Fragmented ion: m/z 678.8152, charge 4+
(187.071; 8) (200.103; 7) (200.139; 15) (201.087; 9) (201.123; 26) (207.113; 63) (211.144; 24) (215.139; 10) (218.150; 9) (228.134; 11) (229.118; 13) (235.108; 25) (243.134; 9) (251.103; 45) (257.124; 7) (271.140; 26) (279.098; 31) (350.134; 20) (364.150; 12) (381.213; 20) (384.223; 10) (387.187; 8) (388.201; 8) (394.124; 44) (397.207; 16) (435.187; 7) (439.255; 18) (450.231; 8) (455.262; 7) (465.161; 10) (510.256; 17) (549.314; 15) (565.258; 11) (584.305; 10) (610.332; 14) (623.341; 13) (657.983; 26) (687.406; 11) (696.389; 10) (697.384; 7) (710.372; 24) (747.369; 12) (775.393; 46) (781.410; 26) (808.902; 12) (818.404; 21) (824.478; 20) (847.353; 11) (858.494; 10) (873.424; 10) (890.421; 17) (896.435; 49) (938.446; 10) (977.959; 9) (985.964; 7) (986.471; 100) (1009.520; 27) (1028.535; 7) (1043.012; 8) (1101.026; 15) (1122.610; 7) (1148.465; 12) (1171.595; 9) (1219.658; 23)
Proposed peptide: YADYDIPEEYRGDWDKFNLFR
Posterior probability: 0.90
Also possible: none found
Mods: none; Calculated mass: 2711.2292 Da; Error: +0.9 ppm; Intensity explained: 32%; Backbone bonds with an ion: 9 of 20; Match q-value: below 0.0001; Taxon: Aliivibrio salmonicida; Neutral mass: 2711.232 Da
Peak assignments: 549.314: y4, 696.389: y5 +F, 824.478: y6 +K, 808.902: y12^2+, 873.424: y13^2+ +E, 986.471: y15^2+ +PE, 657.983: y15^3+, 1043.012: y16^2+ +I, 235.108: b2 +YA, 350.134: b3 +D, 977.959: y15-NH3^2+, 207.113: a2, 394.124: DYD internal, 465.161: ADYD internal

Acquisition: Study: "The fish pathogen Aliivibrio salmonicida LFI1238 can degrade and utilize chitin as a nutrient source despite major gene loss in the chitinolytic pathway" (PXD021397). Source species: Aliivibrio salmonicida LFI1238. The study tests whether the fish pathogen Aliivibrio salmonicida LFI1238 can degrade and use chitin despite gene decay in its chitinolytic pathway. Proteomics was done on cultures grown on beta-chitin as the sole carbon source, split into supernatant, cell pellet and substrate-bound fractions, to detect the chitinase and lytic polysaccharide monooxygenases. Experimental condition: strain: LFI1238; medium: minimal medium with 1% beta-chitin as sole carbon source; time: mid-exponential phase. The peptides come from proteins digested with trypsin. Acquisition: HCD on Q Exactive.